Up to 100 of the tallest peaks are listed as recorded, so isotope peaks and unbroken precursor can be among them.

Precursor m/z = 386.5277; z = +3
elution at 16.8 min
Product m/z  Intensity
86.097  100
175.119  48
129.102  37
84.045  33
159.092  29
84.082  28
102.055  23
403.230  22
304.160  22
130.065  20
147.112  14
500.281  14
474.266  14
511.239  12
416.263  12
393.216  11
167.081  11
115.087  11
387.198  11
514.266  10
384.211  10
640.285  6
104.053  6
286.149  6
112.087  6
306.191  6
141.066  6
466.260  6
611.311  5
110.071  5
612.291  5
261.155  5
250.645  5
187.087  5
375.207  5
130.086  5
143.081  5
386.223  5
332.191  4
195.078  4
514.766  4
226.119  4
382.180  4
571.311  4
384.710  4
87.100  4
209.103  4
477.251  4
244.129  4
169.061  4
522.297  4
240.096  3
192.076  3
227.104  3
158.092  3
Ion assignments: y1 +R (175.119), y2 +E (304.160), y3 +V (403.230), y4 +P (500.281), y4^2 (250.645), y6^2 +RE (393.216), y1-NH3 (158.092), y2-H2O (286.149), y5-H2O (611.311), y6-H2O^2 (384.211), y7-H2O^2 (477.251), b2-H2O (169.061), b4-H2O (511.239), b5-H2O (640.285), a1 (102.055), imm(E-H2O) (84.045), imm(R-NH3) (112.087), imm(W) (159.092), y6-H2O^2 iso1 (384.710)
Peptide candidates:
1. EGWREPVER | almost certain
Calculated mass: 1156.5625 Da; Protein match: Glycosyltransferase involved in cell wall biogenesis (CCNA_01392, A0A0H3C6E9); Protein's organism: Caulobacter vibrioides

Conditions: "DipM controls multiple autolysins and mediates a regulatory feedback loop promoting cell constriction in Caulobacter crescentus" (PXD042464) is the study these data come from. Origin (species): Caulobacter vibrioides. Formaldehyde-crosslinked cells grown in M2G with xylose were lysed (French press, Triton X-100), anti-FLAG magnetic bead pull-down, on-bead trypsin digestion, C18 cleanup, LC-MS/MS on Q Exactive Plus. Conditions of this sample: strain: NA1000 derivative; material: cells; extract: anti-FLAG co-immunoprecipitation after formaldehyde crosslinking. Peptides were generated by digestion with trypsin. Instrument: Q Exactive Plus, HCD.